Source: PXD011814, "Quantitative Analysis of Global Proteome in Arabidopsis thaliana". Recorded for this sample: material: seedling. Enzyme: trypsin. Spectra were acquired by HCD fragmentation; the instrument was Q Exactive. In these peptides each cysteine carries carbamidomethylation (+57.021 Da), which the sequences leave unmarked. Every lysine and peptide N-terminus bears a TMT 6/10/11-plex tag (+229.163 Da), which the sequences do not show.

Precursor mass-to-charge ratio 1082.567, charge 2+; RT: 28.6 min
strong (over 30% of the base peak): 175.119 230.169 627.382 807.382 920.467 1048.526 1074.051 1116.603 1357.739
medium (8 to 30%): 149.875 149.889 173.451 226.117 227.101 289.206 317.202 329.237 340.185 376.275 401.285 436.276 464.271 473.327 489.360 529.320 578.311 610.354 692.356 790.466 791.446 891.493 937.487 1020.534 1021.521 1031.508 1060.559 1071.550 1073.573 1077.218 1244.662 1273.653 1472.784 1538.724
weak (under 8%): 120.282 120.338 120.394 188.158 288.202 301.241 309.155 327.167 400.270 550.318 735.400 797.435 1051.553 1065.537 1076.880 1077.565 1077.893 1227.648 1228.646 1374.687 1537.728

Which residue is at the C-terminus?
The residue is arginine (R).

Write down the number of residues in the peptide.
Residues: 16.

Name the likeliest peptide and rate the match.
SFNNDLQPQTYPEILR
Posterior probability: 99%
Alternative assignments: none

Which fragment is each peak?
175.119 y1, 226.117 int QP, 227.101 int PE, 230.169 tag ion, 288.202 y2, 289.206 a1, 309.155 int PQT-18, 317.202 b1, 327.167 int PQT, 340.185 int PEI, 401.285 y3, 436.276 a2, 464.271 b2, 550.318 a3, 578.311 b3, 610.354 y5-17, 627.382 y5, 692.356 b4, 807.382 b5, 891.493 y7, 920.467 b6, 1020.534 a7, 1048.526 b7, 1074.051 parent-17^2, 1116.603 y9, 1244.662 y10, 1357.739 y11, 1374.687 b10, 1472.784 y12

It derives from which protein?
Probable pre-mRNA-splicing factor ATP-dependent RNA helicase DEAH2 (At3g62310, Q9LZQ9), residues 416 to 431 (shared; other genes: 5).

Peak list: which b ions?
b1, b2, b3, b4, b5, b6, b7 and b10.

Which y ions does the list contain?
y1, y2, y3, y5, y7, y9, y10, y11 and y12.